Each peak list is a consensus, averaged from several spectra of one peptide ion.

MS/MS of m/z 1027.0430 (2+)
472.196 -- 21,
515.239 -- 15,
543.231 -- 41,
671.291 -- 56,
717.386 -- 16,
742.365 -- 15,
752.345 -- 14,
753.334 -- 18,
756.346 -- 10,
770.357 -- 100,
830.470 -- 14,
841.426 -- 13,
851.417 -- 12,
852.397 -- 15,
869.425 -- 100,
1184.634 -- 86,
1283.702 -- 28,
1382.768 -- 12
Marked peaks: 472.196 = b5; 515.239 = a6; 543.231 = b6; 671.291 = b7; 717.386 = y6; 742.365 = a8; 752.345 = b8-18; 753.334 = b8-17; 770.357 = b8; 830.470 = y7; 841.426 = a9; 851.417 = b9-18; 852.397 = b9-17; 869.425 = b9; 1184.634 = y10; 1283.702 = y11; 1382.768 = y12
Possible sequences:
1. DGIDAAQVVPAWLSC(+57.02)LPIK (90%)
Mods: carbamidomethylation on C15
Explained intensity: 98%
Bond coverage: 7 of 18
Residues whose order the peaks leave open: D1-A5, P10-W12, S14-K19

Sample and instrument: Species sampled: Zea mays. Fragmentation type: CID.